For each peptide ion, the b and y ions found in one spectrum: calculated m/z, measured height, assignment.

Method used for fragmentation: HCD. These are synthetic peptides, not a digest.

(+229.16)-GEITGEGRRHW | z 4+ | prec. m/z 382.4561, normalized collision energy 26
#1 mass 205.097, int 30, label y1
#2 mass 287.192, int 90, label b1
#3 mass 299.819, int 10, label y7+++
#4 mass 333.502, int 20, label y8+++
#5 mass 342.156, int 30, label y2
#6 mass 356.194, int 170, label y5++
#7 mass 416.234, int 889, label b2
#8 mass 420.715, int 40, label y6++
#9 mass 441.576, int 10, label b10+++
#10 mass 449.226, int 709, label y7++
#11 mass 498.257, int 10, label y3
#12 mass 499.749, int 999, label y8++
#13 mass 529.318, int 290, label b3
#14 mass 556.291, int 50, label y9++

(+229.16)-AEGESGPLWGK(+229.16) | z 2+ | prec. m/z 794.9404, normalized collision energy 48
#1 mass 301.207, int 999, label b1
#2 mass 376.276, int 190, label y1
#3 mass 430.250, int 809, label b2
#4 mass 433.297, int 390, label y2
#5 mass 487.271, int 559, label b3
#6 mass 616.314, int 689, label b4
#7 mass 619.377, int 120, label y3
#8 mass 703.346, int 450, label b5
#9 mass 760.367, int 410, label b6
#10 mass 857.420, int 50, label b7

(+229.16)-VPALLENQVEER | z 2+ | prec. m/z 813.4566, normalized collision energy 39
#1 mass 175.119, int 220, label y1
#2 mass 304.162, int 240, label y2
#3 mass 329.239, int 839, label b1
#4 mass 426.291, int 30, label b2
#5 mass 433.204, int 40, label y3
#6 mass 497.328, int 80, label b3
#7 mass 532.273, int 40, label y4
#8 mass 610.413, int 160, label b4
#9 mass 649.341, int 20, label y11++
#10 mass 660.331, int 40, label y5
#11 mass 723.497, int 80, label b5
#12 mass 774.374, int 170, label y6
#13 mass 852.539, int 60, label b6
#14 mass 903.417, int 80, label y7
#15 mass 966.582, int 40, label b7
#16 mass 1016.501, int 100, label y8
#17 mass 1094.641, int 30, label b8
#18 mass 1129.585, int 70, label y9
#19 mass 1193.709, int 10, label b9
#20 mass 1200.622, int 50, label y10
#21 mass 1297.675, int 999, label y11
#22 mass 1322.752, int 10, label b10
#23 mass 1451.794, int 20, label b11

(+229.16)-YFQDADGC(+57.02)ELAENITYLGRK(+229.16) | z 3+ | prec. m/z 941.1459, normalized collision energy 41
#1 mass 376.276, int 869, label y1
#2 mass 393.234, int 979, label b1
#3 mass 433.276, int 90, label y5++
#4 mass 540.302, int 629, label b2
#5 mass 589.398, int 230, label y3
#6 mass 597.364, int 240, label y8++
#7 mass 668.361, int 460, label b3
#8 mass 697.404, int 170, label y10++
#9 mass 702.482, int 150, label y4
#10 mass 753.946, int 100, label y11++
#11 mass 783.387, int 999, label b4
#12 mass 854.425, int 350, label b5
#13 mass 865.546, int 120, label y5
#14 mass 926.993, int 140, label y14++
#15 mass 966.593, int 370, label y6
#16 mass 969.452, int 569, label b6
#17 mass 1026.473, int 280, label b7
#18 mass 1079.677, int 130, label y7
#19 mass 1186.504, int 120, label b8
#20 mass 1193.720, int 170, label y8
#21 mass 1315.546, int 220, label b9
#22 mass 1322.763, int 110, label y9